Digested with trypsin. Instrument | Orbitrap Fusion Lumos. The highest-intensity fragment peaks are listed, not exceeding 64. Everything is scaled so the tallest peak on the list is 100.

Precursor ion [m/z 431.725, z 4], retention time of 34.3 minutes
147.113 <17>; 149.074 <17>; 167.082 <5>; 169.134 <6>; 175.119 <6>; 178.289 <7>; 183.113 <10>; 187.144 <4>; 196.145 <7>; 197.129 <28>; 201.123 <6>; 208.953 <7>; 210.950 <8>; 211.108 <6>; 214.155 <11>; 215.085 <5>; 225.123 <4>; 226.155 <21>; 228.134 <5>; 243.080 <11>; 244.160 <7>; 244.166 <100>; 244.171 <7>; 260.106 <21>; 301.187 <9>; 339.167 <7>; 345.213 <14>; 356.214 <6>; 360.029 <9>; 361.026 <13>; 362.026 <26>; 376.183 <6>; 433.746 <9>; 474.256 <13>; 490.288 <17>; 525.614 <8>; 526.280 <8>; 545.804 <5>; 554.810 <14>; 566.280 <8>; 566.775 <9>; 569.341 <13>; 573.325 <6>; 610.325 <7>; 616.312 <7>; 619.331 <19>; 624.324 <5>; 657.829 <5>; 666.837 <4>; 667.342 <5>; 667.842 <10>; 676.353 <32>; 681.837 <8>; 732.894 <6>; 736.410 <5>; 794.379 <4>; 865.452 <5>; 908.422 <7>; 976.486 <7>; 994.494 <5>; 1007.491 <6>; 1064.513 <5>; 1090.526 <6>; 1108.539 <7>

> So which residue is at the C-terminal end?
Lysine, i.e. K.

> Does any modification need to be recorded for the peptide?
No modifications to list.

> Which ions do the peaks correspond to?
ion	m/z
y1	147.113
y2	244.166
y3	345.213
y5	573.325
y7++	433.746
y8++	490.288
y9++	554.810
y10++	619.331
y11++	676.353
y12++	732.894
b2	260.106
y2-H2O	226.155
y9-H2O++	545.804
y10-H2O++	610.325
y11-H2O++	667.342
y11-NH3++	667.842
b2-NH3	243.080
int(VT-H2O)	183.113
int(VT)	201.123
int(LN)	228.134

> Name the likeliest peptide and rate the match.
MQLNEELRHEVTPK - very strong